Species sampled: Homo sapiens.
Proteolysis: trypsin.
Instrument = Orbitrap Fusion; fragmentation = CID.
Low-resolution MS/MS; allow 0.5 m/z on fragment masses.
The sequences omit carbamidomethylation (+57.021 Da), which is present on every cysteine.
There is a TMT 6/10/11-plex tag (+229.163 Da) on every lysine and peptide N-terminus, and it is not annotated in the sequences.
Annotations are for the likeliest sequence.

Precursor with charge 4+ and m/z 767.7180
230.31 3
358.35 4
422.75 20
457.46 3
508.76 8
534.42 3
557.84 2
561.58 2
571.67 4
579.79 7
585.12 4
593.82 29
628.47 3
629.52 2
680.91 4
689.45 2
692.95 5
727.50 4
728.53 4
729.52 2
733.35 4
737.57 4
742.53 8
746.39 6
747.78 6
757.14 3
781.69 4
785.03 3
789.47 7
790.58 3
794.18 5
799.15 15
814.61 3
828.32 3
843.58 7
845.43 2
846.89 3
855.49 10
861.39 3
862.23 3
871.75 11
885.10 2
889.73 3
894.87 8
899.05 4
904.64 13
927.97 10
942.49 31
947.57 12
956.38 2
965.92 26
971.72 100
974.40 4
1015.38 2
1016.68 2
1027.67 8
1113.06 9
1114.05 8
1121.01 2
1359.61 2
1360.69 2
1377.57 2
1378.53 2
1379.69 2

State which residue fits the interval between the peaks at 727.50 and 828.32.
Spacing 100.82 -> threonine (T), residue mass 101.05.

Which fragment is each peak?
843.58: y5
422.75: y5++
508.76: y7++
942.49: y15++
1121.01: y16++
904.64: y21+++
358.35: b1
457.46: b2
727.50: b5
828.32: b6
593.82: b7++
855.49: b12++
1113.06: b17++
894.87: b19+++
927.97: b20+++

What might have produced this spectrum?
QVGNVTKPTVIISQEGDKVVIR, probability 99%